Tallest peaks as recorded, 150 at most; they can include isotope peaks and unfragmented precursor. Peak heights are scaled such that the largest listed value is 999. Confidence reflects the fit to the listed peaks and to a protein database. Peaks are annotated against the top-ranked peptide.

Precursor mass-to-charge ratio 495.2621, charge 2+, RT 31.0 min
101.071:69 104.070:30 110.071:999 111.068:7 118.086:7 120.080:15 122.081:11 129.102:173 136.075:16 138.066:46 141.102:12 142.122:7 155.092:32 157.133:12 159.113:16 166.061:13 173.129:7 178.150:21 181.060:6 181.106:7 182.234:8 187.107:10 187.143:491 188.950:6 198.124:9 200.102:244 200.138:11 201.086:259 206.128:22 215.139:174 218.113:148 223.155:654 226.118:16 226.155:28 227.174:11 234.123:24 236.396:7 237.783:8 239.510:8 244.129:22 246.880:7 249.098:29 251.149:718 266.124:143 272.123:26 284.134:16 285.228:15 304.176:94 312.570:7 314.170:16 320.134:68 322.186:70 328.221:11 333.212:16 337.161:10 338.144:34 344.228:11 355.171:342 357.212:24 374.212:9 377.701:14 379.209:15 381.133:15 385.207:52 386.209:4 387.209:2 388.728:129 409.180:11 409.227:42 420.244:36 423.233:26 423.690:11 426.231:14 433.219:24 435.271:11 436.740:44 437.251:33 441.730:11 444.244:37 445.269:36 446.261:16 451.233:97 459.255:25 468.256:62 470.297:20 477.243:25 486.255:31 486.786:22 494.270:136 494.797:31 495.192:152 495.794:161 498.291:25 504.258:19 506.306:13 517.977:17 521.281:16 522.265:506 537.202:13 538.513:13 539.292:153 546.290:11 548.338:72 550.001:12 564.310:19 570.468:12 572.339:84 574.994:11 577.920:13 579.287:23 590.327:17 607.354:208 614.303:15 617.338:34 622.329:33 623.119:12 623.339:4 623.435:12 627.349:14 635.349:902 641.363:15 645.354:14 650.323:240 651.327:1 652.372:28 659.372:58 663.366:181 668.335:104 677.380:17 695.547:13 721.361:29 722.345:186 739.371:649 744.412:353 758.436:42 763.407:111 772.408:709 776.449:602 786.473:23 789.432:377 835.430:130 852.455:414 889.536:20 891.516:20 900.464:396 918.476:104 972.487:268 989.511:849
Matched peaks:
218.113 → y2
355.171 → y3
468.256 → y4
539.292 → y5
668.335 → y6
739.371 → y7
852.455 → y8
251.149 → b2
322.186 → b3
451.233 → b4
226.118 → b4(2+)
522.265 → b5
635.349 → b6
772.408 → b7
900.464 → b8
200.102 → y2-H2O
201.086 → y2-NH3
337.161 → y3-H2O
338.144 → y3-NH3
650.323 → y6-H2O
721.361 → y7-H2O
722.345 → y7-NH3
835.430 → y8-NH3
304.176 → b3-H2O
433.219 → b4-H2O
504.258 → b5-H2O
617.338 → b6-H2O
377.701 → b7-H2O(2+)
441.730 → b8-H2O(2+)
223.155 → a2
423.233 → a4
494.270 → a5
607.354 → a6
744.412 → a7
486.255 → precursor-H2O(2+)
989.511 → precursor
266.124 → internal-HQ
272.123 → internal-AEA
314.170 → internal-LAE
379.209 → internal-LHQ
385.207 → internal-LAEA
101.071 → imm. Q
110.071 → imm. H
386.209 → internal-LAEA+i
387.209 → internal-LAEA+2i
651.327 → y6-H2O+i
Candidates:
- HLAEALHQA | 99%
Formula: C43H68N14O13; Monoisotopic mass: 988.5090 Da; Intensity explained: 68%; From protein: Chitinase domain-containing protein 1 (CHID1, Q9BWS9); Location: 211-219; Precursor neutral mass: 988.510 Da
Likely also present: TIIDKSKSV (2+), giving y1 118.086, b2 215.139, b3 328.221, y3 333.212, y4 420.244, y5 548.338, y6 663.366, y7 776.449, b7 786.473, y8 889.536

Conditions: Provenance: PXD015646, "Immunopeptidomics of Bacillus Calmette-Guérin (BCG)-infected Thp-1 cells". The peptides were measured without protease digestion. The instrument was Orbitrap Fusion Lumos.